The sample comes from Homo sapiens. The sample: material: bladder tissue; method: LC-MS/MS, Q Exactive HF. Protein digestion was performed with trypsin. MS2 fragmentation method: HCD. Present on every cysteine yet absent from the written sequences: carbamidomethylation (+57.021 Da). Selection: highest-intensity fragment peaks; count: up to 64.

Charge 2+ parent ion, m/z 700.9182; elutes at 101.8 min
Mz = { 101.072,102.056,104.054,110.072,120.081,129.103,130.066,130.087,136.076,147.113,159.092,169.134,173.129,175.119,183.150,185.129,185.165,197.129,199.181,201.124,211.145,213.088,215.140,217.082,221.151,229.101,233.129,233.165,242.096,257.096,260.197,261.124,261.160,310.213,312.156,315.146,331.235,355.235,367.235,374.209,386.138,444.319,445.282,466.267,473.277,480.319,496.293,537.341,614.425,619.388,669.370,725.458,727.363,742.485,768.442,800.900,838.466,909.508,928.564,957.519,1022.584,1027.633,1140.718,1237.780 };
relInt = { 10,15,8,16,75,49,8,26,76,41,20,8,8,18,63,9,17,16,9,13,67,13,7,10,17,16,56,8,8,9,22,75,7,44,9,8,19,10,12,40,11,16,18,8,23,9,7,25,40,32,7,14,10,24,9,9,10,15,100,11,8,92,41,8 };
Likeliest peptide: YPIVWQGLLALK
How sure: 0.99
Modified residues: none | Molecular formula: C70H109N15O15 | Monoisotopic mass: 1399.8228 Da | Precursor mass error: -0.6 ppm | Intensity explained: 70% | Precursor neutral mass: 1399.822 Da
Assignments:
- y1, 147.113
- y2, 260.197
- y3, 331.235
- y4, 444.319
- y6, 614.425
- y7, 742.485
- y8, 928.564
- y9, 1027.633
- y10, 1140.718
- y11, 1237.780
- y11²⁺, 619.388
- b2, 261.124
- b3, 374.209
- b4, 473.277
- b8, 957.519
- y1-H2O, 129.103
- y1-NH3, 130.087
- y7-NH3, 725.458
- a2, 233.129
- a4, 445.282
- int. PI-CO, 183.150
- int. LA, 185.129
- int. PI, 211.145
- int. PIV, 310.213
- int. WQ, 315.146
- int. GLLA, 355.235
- int. PIVW, 496.293
- imm Q, 101.072
- imm Y, 136.076
- imm W, 159.092